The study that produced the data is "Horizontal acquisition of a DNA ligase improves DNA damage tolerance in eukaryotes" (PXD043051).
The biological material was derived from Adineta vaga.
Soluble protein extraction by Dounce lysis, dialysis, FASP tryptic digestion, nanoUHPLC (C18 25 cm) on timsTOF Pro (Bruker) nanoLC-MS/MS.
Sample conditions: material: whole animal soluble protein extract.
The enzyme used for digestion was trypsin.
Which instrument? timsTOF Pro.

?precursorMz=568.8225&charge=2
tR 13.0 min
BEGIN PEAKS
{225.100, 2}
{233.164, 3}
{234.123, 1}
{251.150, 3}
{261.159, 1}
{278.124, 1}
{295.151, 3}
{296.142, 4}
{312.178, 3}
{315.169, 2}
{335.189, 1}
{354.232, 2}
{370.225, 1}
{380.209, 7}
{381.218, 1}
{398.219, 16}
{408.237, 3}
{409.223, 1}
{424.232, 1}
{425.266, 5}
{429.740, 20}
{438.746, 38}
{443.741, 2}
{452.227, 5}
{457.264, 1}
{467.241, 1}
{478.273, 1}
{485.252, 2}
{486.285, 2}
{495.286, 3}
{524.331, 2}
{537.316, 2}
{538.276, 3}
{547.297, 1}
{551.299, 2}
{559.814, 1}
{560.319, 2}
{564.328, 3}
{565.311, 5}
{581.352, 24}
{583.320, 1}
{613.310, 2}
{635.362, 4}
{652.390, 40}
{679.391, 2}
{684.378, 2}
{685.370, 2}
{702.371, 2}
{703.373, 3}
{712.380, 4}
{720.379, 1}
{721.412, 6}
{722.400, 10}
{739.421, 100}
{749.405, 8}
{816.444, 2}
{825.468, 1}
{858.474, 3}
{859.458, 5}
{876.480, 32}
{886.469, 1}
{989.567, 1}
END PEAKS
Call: FIHSAGVIHR, probability 95%
Formula: C52H81N17O12; Precursor error: +4.7 ppm; Matched intensity: 86%; Bond coverage: 8 of 9; Order taken from the database: H9-R10
Peak annotations: 312.178 [y2], 425.266 [y3], 524.331 [y4], 581.352 [y5], 652.390 [y6], 739.421 [y7], 876.480 [y8], 438.746 [y8++], 989.567 [y9], 495.286 [y9++], 261.159 [b2], 398.219 [b3], 485.252 [b4], 613.310 [b6], 712.380 [b7], 825.468 [b8], 295.151 [y2-NH3], 408.237 [y3-NH3], 564.328 [y5-NH3], 635.362 [y6-NH3], 721.412 [y7-H2O], 722.400 [y7-NH3], 858.474 [y8-H2O], 859.458 [y8-NH3], 429.740 [y8-H2O++], 486.285 [y9-H2O++], 380.209 [b3-H2O], 467.241 [b4-H2O], 538.276 [b5-H2O], 233.164 [a2], 370.225 [a3], 559.814 [p-H2O++], 225.100 [int. HS], 251.150 [int. IH], 315.169 [int. SAGV], 409.223 [int. IHSA]